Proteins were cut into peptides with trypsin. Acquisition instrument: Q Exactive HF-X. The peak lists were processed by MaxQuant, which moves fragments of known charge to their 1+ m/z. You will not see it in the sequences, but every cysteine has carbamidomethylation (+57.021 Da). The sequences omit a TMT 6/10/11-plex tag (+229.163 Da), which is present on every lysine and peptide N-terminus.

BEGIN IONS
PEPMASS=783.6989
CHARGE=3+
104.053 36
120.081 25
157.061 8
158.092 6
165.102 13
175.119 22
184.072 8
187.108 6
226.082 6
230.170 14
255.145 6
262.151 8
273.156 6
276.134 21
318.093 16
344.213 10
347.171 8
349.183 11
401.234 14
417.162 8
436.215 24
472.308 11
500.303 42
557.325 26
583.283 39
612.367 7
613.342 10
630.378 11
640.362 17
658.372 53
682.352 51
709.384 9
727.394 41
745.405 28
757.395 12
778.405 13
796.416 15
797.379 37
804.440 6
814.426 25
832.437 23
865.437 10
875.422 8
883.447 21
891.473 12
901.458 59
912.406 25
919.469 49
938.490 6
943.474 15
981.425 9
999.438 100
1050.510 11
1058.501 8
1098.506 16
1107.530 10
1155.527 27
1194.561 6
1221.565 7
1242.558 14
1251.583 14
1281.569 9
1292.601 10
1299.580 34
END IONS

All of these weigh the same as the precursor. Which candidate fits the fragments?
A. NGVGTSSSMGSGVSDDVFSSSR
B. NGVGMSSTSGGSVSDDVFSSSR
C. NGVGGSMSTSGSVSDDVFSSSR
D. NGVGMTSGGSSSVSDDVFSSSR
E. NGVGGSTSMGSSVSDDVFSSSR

Result: A, NGVGTSSSMGSGVSDDVFSSSR. Counting the matched b and y ions gives 25 for A, 19 for B, 17 for C, 15 for D and 15 for E.

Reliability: confident
Assigned peaks: immonium M at 104.053 | immonium F at 120.081 | y1-NH3 at 158.092 | y1 at 175.119 | int(VS) at 187.108 | intact tag at 230.170 | y2 at 262.151 | int(SDD) at 318.093 | b1 at 344.213 | y3 at 349.183 | b2 at 401.234 | int(VSDD) at 417.162 | y4 at 436.215 | a3 at 472.308 | b3 at 500.303 | b4 at 557.325 | y5 at 583.283 | a5 at 630.378 | b5-H2O at 640.362 | b5 at 658.372 | y6 at 682.352 | b6-H2O at 727.394 | b6 at 745.405 | y7 at 797.379 | a7 at 804.440 | b7-H2O at 814.426 | b7 at 832.437 | a8 at 891.473 | b8-H2O at 901.458 | y8 at 912.406 | b8 at 919.469 | y9-H2O at 981.425 | y9 at 999.438 | b9 at 1050.510 | y10 at 1098.506 | b10 at 1107.530 | y11 at 1155.527 | b11 at 1194.561 | y12 at 1242.558 | b12 at 1251.583 | y13-H2O at 1281.569 | y13 at 1299.580